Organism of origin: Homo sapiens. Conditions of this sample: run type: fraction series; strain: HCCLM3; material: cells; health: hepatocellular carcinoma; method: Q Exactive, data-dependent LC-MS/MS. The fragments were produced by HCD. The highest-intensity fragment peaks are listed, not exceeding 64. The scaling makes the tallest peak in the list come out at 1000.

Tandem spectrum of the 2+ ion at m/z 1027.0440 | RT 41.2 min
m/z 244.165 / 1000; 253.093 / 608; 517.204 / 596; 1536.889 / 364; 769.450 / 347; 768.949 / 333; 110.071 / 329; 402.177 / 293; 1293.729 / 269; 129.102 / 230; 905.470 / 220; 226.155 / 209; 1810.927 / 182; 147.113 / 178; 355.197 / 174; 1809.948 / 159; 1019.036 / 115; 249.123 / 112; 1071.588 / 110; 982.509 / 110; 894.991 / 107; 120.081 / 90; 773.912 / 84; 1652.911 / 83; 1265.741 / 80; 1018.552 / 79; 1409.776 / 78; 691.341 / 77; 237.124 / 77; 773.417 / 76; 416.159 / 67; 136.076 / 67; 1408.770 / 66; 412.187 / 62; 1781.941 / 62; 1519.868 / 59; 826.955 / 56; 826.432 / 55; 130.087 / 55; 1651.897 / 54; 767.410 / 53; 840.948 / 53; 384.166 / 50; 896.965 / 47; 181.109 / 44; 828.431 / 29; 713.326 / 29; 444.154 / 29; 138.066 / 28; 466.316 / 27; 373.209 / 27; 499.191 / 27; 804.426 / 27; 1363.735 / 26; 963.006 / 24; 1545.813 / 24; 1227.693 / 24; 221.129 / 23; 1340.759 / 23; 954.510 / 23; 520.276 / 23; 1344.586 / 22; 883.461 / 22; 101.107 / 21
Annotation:
147.113: y(1)
244.165: y(2)
373.209: y(3)
520.276: y(4)
691.341: y(6)
804.426: y(7)
1071.588: y(10)
1227.693: y(11)
1340.759: y(12)
1536.889: y(14)
768.949: y(14)++
894.991: y(16)++
402.177: b(3)
517.204: b(4)
713.326: b(6)
982.509: b(8)
767.410: b(14)++
840.948: b(15)++
905.470: b(16)++
129.102: y(1)-H2O
130.087: y(1)-NH3
226.155: y(2)-H2O
355.197: y(3)-H2O
1519.868: y(14)-NH3
384.166: b(3)-H2O
499.191: b(4)-H2O
237.124: a(2)
954.510: a(8)
253.093: internal-HD
416.159: internal-YHD
466.316: internal-PVLR
101.107: imm(K)
110.071: imm(H)
120.081: imm(F)
136.076: imm(Y)
769.450: y(14)++ M+1
Ranking:
1) TYHDPVLRPGILGNFEPK (near certain, 99%)
Theoretical neutral mass: 2052.0793 Da
Precursor error: -2.8 ppm
Explained intensity: 75%
Species: Homo sapiens